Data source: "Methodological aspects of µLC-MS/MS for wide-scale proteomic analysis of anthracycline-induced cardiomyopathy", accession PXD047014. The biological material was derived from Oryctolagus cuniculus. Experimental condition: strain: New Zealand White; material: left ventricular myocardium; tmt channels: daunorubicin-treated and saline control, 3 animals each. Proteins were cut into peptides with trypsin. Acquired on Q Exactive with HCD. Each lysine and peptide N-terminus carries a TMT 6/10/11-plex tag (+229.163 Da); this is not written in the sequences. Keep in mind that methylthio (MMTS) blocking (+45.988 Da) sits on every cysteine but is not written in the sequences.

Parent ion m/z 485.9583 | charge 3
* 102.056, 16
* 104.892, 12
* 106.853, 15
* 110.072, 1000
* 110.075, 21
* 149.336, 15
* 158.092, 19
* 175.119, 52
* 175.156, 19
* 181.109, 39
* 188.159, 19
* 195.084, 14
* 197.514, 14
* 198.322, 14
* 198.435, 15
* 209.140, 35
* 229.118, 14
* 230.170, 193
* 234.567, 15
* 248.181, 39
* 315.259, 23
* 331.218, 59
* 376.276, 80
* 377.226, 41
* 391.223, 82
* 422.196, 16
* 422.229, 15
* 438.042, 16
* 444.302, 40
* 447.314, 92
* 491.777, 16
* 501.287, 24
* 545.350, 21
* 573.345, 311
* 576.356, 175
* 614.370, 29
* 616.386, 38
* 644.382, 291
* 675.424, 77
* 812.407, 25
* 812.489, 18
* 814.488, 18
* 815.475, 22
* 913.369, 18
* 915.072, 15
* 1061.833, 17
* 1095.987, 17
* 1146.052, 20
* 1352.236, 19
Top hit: TLEAHVEAK (very strong)
Modified residues: only the fixed ones; Calculated monoisotopic mass: 1454.8499 Da; Precursor error: +2.2 ppm; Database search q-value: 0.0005; Organism: Oryctolagus cuniculus; Measured neutral mass: 1454.853 Da; Stretches of unproven order: none
Annotation:
110.072,immonium H
573.345,b3
644.382,b4
230.170,cleaved tag
576.356,y3
447.314,y2
391.223,b5++
376.276,y1
675.424,y4
331.218,b1
444.302,b2
616.386,a4
545.350,a3
812.489,y5
102.056,immonium E
229.118,int(VE)